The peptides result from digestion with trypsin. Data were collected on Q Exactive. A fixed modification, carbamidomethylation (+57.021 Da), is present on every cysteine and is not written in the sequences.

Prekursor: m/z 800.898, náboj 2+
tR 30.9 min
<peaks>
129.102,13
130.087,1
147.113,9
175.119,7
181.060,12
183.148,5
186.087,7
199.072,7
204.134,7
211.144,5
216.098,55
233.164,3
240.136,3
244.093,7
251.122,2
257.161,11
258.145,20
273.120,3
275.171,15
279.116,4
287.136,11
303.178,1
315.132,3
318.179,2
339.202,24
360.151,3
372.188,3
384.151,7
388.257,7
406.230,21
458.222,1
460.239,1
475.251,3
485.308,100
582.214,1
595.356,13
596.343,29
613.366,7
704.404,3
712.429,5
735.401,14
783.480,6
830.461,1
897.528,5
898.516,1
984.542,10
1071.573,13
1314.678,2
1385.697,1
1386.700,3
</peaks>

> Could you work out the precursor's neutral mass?
From (m/z − 1.00728) × 2 we get 1599.781 Da.

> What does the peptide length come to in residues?
15 residues in total.

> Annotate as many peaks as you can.
m/z 147.113: y1 +K
m/z 275.171: y2 +Q
m/z 388.257: y3 +L
m/z 485.308: y4 +P
m/z 613.366: y5 +Q
m/z 712.429: y6 +V
m/z 783.480: y7 +A
m/z 897.528: y8 +N
m/z 984.542: y9 +S
m/z 1071.573: y10 +S
m/z 1314.678: y12 +NE
m/z 1385.697: y13 +A
m/z 216.098: b2 +SQ
m/z 287.136: b3 +A
m/z 129.102: y1-H2O
m/z 130.087: y1-NH3
m/z 257.161: y2-H2O
m/z 258.145: y2-NH3
m/z 596.343: y5-NH3
m/z 199.072: b2-NH3
m/z 384.151: b4-NH3
m/z 183.148: internal-PL-CO
m/z 186.087: internal-AN
m/z 211.144: internal-PL
m/z 244.093: internal-NE
m/z 273.120: internal-SNA
m/z 315.132: internal-ANE
m/z 339.202: internal-QPL
m/z 360.151: internal-SSNA
m/z 372.188: internal-SNAV

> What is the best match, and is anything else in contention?
1. SQANESSNAVQPLQK (secure)

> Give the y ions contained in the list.
y1, y2, y3, y4, y5, y6, y7, y8, y9, y10, y12 and y13.